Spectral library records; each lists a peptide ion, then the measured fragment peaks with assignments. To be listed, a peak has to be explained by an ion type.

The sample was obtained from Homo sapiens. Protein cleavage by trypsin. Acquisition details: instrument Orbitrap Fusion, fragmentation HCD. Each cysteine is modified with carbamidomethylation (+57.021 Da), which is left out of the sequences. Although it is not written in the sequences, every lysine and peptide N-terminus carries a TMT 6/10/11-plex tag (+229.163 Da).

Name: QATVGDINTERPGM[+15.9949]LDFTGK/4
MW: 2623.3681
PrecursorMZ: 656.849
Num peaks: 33
120.081 24 immonium F
201.124 4 TV internal
230.170 13 tag ion
267.676 5 y3 2+
272.124 5 VGD internal
358.228 7 b1
376.275 24 y1
429.266 8 b2
433.296 76 y2
512.303 12 b3-H2O
530.228 4 PGM[+15.9949]LD internal
530.313 32 b3
534.345 51 y3
629.382 15 b4
663.402 5 y4-H2O
681.413 29 y4
686.404 10 b5
707.879 9 b11 2+
708.382 10 b11 2+ iso1
739.886 5 y11-NH3 2+
748.395 5 y11 2+
766.920 6 y12-CH4SO 2+
796.443 10 y5
798.914 11 y12 2+
801.431 100 b6
823.938 18 y13-CH4SO 2+
846.933 8 y13-H2O 2+
847.429 10 y13-NH3 2+
855.938 18 y13 2+
858.431 7 b14 2+
914.517 13 b7
963.975 7 b16-NH3 2+
972.489 29 b16 2+
How sure: 98%

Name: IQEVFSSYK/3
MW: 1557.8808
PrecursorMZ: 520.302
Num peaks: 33
102.055 5 immonium E
120.081 53 immonium F
136.076 15 immonium Y
147.076 3 SS-CO internal
175.071 3 SS internal
207.113 4 FS-CO internal
217.097 4 FS-H2O internal
230.170 11 tag ion
235.108 4 FS internal
270.173 4 y2 2+
315.259 2 a1
343.254 10 b1
348.200 2 y4-H2O 2+
376.275 53 y1
471.313 22 b2
539.339 44 y2
572.361 12 a3
600.356 100 b3
608.361 3 y3-H2O
626.372 39 y3
671.430 9 a4
681.417 2 b4-H2O
695.393 4 y4-H2O
699.424 73 b4
713.404 45 y4
818.499 3 a5
842.461 4 y5-H2O
846.493 14 b5
860.472 18 y5
915.515 5 b6-H2O
933.526 3 b6
1002.546 4 b7-H2O
1020.559 2 b7
How sure: 99%

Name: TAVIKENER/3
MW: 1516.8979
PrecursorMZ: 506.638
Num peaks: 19
102.055 9 immonium E
112.087 11 immonium R-NH3
175.119 65 y1
230.170 100 tag ion
304.161 8 y2
331.217 11 b1
401.177 10 y3-NH3
402.255 20 b2
418.204 17 y3
486.337 28 b5 2+
500.637 15 precursor-H2O 3+
500.969 17 precursor-NH3 3+
501.324 30 b3
550.859 44 b6 2+
558.834 9 y7 2+
594.351 24 y8 2+
607.880 29 b7 2+
614.409 7 b4
672.400 85 b8 2+
How sure: 99%

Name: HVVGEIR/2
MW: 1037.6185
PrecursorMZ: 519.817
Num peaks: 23
110.071 8 immonium H
112.087 3 immonium R-NH3
158.092 5 y1-NH3
175.119 43 y1
230.170 41 tag ion
271.177 9 y2-NH3
288.203 100 y2
339.234 9 a1
367.229 36 b1
376.219 13 b5 2+
438.302 4 a2
466.297 25 b2
474.268 7 y4
510.811 4 precursor-H2O 2+
511.307 5 precursor-NH3 2+
565.366 17 b3
573.336 17 y5
622.387 12 b4
672.405 33 y6
723.436 19 a5
751.430 93 b5
836.519 4 a6
864.517 11 b6
How sure: 99%

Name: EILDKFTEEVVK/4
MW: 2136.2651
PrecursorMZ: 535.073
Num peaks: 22
102.055 15 immonium E
120.081 19 immonium F
230.170 20 tag ion
238.175 8 y2 2+
241.081 6 EE-H2O internal
259.092 4 EE internal
359.212 4 b1
376.275 89 y1
472.297 22 b2
475.344 99 y2
529.337 58 b5 2+
574.412 22 y3
585.380 6 b3
602.871 38 b6 2+
644.388 19 b7-H2O 2+
653.394 22 b7 2+
700.406 11 b4
703.459 12 y4
717.916 60 b8 2+
768.439 15 y9-NH3 2+
782.437 100 b9 2+
831.972 14 b10 2+
How sure: 99%